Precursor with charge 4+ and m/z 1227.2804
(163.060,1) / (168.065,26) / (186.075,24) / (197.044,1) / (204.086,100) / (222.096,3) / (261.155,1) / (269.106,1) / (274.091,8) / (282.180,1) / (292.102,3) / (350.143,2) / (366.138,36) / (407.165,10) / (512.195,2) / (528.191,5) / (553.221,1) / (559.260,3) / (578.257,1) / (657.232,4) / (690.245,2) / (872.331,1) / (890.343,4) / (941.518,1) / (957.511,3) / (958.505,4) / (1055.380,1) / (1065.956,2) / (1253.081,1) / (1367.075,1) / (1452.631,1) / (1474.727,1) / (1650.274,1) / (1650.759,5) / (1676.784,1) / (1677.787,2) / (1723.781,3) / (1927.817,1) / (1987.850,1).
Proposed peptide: unassigned
Neutral mass: 4905.092 Da

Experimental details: The proteins were cleaved with trypsin. These are HCD spectra.